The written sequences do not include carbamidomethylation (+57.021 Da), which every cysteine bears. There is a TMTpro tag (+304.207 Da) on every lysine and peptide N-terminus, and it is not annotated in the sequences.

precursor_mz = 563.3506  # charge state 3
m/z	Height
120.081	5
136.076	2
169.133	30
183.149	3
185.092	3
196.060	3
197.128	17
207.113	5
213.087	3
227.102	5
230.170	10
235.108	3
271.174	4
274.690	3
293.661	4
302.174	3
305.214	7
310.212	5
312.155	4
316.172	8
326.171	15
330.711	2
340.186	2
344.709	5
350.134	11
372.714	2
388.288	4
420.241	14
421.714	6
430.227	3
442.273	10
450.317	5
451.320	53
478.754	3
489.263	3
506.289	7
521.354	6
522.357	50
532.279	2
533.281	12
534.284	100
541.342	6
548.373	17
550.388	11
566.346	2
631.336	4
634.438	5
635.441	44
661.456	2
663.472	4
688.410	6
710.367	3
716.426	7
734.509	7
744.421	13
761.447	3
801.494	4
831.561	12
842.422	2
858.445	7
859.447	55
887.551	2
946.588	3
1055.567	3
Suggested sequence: HVFLPELPK
Conf.: very strong, 99%
Modifications: only the fixed ones
Formula: C69[13C]14H132N14[15N]4O18
Theoretical neutral mass: 1687.0318 Da
Mass error: -1.1 ppm
Backbone bonds with an ion: 7 of 8
Source protein: Chromosome alignment-maintaining phosphoprotein 1 (Champ1, Q8K327)
Position in protein: 547-555
Observed mass: 1687.030 Da
Residues whose order the peaks leave open: P5-E6
Identified fragments:
mz,ion
451.320,y1
548.373,y2
442.273,b1
305.214,whole tag
541.342,b2
688.410,b3
120.081,immonium F
344.709,b3^2
801.494,b4
271.174,b2^2
274.690,y2^2
661.456,y3
887.551,y5
Probable co-eluting peptide: DNPLDPVLAK [z=3] - y2 522.357, b2 534.284, b3 631.336, y3 635.441, y4 734.509, b4 744.421, y5 831.561, b5 859.447, y6 946.588, b7 1055.567

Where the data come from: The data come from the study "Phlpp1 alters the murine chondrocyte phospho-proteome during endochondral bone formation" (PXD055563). Species of origin: Mus musculus. Experimental condition: material: chondrocytes; extract: total protein (unenriched); fraction: 04. Protease for the digest: trypsin. The mass spectrometer used for acquisition was Orbitrap Fusion Lumos.